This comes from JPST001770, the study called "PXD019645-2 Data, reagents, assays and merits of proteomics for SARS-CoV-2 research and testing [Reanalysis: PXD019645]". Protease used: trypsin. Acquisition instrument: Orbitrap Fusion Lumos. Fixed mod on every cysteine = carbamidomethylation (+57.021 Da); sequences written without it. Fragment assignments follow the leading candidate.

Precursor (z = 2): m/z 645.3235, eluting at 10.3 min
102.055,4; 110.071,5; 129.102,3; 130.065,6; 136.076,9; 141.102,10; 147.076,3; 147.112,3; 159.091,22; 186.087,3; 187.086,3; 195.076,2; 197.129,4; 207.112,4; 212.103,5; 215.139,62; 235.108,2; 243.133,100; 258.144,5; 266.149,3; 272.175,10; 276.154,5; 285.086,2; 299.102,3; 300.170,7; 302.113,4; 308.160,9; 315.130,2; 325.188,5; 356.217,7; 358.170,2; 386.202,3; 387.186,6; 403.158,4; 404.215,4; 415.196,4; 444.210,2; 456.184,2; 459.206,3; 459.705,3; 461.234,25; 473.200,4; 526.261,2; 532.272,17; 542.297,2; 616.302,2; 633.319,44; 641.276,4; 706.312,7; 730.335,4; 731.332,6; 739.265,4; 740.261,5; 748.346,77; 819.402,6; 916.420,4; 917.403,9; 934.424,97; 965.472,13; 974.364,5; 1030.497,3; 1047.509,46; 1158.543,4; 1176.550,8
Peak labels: 102.055: immonium E; 129.102: y1-H2O; 147.112: y1; 159.091: immonium W; 186.087: int GQ; 215.139: a2; 243.133: b2; 258.144: y2-H2O; 272.175: int IW-CO; 276.154: y2; 300.170: int IW; 302.113: int WD; 308.160: y6-H2O++; 315.130: int GQE; 356.217: b3; 358.170: int TAGQ; 386.202: y3-H2O; 387.186: y3-NH3; 403.158: int WDT; 404.215: y3; 415.196: int IWD; 444.210: y4-NH3; 459.206: y8-NH3++; 459.705: y8-NH3++ isotope; 461.234: y4; 532.272: y5; 542.297: b4; 633.319: y6; 730.335: y7-H2O; 748.346: y7; 916.420: y8-H2O; 917.403: y8-NH3; 934.424: y8; 1047.509: y9; 1158.543: y10-H2O; 1176.550: y10
Interpretation: LEIWDTAGQEK, 99%
Modifications: none | Chemical formula: C57H88N14O20 | Calculated mass: 1288.6299 Da | Error: +1.9 ppm | Explained intensity: 83% | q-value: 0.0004